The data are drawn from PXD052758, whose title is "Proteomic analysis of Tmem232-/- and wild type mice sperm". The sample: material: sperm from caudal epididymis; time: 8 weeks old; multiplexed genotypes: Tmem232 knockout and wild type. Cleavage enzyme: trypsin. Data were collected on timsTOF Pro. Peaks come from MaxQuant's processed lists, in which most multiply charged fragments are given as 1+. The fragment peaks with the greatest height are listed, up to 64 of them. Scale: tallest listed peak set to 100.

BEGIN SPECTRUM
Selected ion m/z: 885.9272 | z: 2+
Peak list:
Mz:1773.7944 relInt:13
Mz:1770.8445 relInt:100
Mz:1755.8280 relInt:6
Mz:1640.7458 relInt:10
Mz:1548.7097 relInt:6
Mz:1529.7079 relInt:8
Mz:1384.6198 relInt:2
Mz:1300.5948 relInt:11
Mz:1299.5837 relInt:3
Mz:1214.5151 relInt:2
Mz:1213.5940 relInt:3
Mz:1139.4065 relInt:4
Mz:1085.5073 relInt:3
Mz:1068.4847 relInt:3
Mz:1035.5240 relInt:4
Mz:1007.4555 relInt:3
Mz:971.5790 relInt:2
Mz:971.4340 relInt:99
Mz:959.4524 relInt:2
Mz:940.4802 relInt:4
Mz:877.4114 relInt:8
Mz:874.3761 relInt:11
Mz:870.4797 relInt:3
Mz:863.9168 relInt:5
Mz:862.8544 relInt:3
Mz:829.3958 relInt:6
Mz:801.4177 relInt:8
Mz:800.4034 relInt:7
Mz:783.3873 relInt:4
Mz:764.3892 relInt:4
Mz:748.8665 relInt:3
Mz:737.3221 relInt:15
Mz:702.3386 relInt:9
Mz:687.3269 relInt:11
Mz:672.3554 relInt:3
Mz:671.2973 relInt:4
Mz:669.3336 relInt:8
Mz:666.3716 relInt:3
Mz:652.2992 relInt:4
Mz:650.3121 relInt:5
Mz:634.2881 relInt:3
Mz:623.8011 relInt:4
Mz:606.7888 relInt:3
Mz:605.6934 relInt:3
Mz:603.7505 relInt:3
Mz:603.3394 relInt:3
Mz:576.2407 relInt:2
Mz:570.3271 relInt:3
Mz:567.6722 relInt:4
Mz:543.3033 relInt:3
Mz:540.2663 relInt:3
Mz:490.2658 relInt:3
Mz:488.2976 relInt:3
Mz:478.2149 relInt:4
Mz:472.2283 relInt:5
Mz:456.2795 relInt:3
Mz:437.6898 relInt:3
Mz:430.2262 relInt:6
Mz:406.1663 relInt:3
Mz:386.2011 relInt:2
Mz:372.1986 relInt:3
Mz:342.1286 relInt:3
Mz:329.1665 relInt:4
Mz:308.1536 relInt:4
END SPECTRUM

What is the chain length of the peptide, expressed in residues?
The peptide has 15 residues.

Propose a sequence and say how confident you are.
#1 LQETSQLPHC[+57.0215]SDVTR - 0.99

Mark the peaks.
mz,ion
430.23,int. TSQL
437.69,y7(2+)
490.27,y4
606.79,y10(2+)
650.31,y11(2+)
687.33,b6
737.32,y6
783.39,b7-17
800.40,b7
829.40,y14(2+)
874.38,y7
877.41,prec-17(2+)
971.43,y8
1529.71,y13
1640.75,y14-17
1770.84,prec

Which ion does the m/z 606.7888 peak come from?
That's y10(2+) at m/z 606.7888, in other words the last 10 residues (QLPHCSDVTR), charge 2+.